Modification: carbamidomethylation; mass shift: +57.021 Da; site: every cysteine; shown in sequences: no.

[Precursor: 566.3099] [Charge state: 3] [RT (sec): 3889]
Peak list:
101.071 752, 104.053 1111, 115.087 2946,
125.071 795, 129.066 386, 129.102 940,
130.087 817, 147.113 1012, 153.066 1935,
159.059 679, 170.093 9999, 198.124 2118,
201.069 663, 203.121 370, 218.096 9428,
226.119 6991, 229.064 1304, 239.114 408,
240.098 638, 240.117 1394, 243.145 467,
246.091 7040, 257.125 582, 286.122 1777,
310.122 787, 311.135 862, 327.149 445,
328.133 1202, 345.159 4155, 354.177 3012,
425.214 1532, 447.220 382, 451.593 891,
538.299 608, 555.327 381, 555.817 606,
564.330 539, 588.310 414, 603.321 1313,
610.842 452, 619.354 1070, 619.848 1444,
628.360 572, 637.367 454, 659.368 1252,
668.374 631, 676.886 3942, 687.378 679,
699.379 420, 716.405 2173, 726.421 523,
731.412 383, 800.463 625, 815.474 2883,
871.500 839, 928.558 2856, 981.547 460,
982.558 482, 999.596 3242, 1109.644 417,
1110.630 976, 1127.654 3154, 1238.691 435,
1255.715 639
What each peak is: 147.11 = y1; 447.22 = y4; 603.32 = y5; 716.41 = y6; 815.47 = y7; 928.56 = y8; 999.60 = y9; 1127.65 = y10; 564.33 = y10++; 1255.72 = y11; 628.36 = y11++; 676.89 = y12++; 451.59 = y12+++; 726.42 = y13++; 246.09 = b2; 345.16 = b3; 129.10 = y1-H2O; 130.09 = y1-NH3; 699.38 = y6-NH3; 1109.64 = y10-H2O; 1110.63 = y10-NH3; 555.33 = y10-H2O++; 555.82 = y10-NH3++; 1238.69 = y11-NH3; 619.35 = y11-H2O++; 619.85 = y11-NH3++; 668.37 = y12-NH3++; 229.06 = b2-NH3; 327.15 = b3-H2O; 328.13 = b3-NH3; 218.10 = a2; 198.12 = int(PQ-CO); 226.12 = int(PQ); 257.13 = int(QQ); 354.18 = int(PQQ); 425.21 = int(PQQA); 538.30 = int(PQQAL); 637.37 = int(PQQALV); 101.07 = imm(Q); 104.05 = imm(M)
Assignment: NMVPQQALVIRNGEK
Reliability: 99%
Formula: C72H125N23O22S; Monoisotopic mass: 1695.9090 Da; Precursor neutral mass: 1695.908 Da

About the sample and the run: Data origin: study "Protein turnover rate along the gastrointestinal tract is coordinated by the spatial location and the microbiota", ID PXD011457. Taxonomy: Mus musculus. Conditions of this sample: fraction: SAX fraction pH 11. Protease for the digest: trypsin. The experiment used HCD for fragmentation.